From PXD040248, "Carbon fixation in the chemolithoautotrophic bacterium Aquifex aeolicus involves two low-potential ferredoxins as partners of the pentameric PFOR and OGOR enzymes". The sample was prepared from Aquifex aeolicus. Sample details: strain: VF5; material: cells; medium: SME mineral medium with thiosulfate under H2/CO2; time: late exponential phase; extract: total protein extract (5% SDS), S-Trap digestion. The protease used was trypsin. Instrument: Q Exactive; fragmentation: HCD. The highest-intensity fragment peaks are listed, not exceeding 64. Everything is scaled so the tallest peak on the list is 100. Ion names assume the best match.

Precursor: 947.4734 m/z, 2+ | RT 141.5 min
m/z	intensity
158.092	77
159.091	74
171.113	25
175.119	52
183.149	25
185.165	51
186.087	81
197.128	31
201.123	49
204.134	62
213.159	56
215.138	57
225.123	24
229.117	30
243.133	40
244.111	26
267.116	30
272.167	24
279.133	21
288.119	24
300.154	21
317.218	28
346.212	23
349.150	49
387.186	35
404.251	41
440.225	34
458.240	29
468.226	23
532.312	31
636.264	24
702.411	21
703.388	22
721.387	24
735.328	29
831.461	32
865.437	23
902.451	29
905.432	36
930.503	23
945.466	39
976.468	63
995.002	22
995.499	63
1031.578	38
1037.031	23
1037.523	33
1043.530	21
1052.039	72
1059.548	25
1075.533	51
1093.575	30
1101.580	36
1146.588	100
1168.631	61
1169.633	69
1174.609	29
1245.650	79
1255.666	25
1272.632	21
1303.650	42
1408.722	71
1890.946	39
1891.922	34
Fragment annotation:
  159.091 imm. W
  215.138 a2
  225.123 b2-H2O
  243.133 b2
  300.154 b3
  468.226 b4-H2O
  1059.548 y9
  1146.588 y10
  1245.650 y11
  1408.722 y12
Candidate sequences:
1) ELGWYVSDEEVVEVIK (fairly high, 90%)
Mods: none | Chemical formula: C87H132N18O29 | Explained intensity: 20% | Backbone bonds with an ion: 6 of 15 | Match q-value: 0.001 | Protein: PpiC domain-containing protein (aq_592, O66854) | Observed mass: 1892.932 Da
Apparently also in the isolation window: NAYDTAVLVSGDSDFIHTVEAVQSLGK [z=3] - b2 186.087, y2 204.134, y3 317.218, b3 349.150, y4 404.251, b6 636.264, y7 702.411, b7 735.328, y11 1168.631